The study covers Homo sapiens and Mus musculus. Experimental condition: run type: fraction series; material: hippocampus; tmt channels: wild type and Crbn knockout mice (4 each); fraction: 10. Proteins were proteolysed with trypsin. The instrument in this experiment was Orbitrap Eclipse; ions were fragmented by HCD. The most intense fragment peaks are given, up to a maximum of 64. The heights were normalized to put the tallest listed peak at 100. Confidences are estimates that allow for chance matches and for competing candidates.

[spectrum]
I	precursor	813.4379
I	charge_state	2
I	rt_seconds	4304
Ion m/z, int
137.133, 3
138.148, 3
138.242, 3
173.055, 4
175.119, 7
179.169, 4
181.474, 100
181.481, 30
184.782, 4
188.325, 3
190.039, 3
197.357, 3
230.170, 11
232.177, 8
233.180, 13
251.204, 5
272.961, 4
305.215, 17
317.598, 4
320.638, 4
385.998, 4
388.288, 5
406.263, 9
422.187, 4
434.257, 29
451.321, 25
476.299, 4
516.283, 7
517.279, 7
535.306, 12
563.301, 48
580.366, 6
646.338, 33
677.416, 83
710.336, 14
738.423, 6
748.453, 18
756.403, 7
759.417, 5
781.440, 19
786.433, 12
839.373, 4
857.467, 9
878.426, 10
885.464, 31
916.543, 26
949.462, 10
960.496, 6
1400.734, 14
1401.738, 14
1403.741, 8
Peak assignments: 451.321 = y_1; 580.366 = y_2; 677.416 = y_3; 748.453 = y_4; 916.543 = y_6; 434.257 = b_1; 563.301 = b_2; 710.336 = b_3; 878.426 = b_5; 949.462 = b_6; 646.338 = b_3-CH4SO; 885.464 = b_6-CH4SO; 406.263 = a_1; 535.306 = a_2; 781.440 = precursor-CH4SO²⁺; 305.215 = cleaved tag
Putative peptide: [TMTpro]-EEM[Oxidation]PAAPEK[TMTpro]
Estimated confidence: high
Formula: C58[13C]14H118N12[15N]4O23S | Explained intensity: 54% | Cleavages seen: 7 of 8 | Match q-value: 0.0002 | Source protein: Neurofilament heavy polypeptide (Nefh, P19246) | Position in protein: 1012-1020 | Taxon: Mus musculus | Observed mass: 1624.861 Da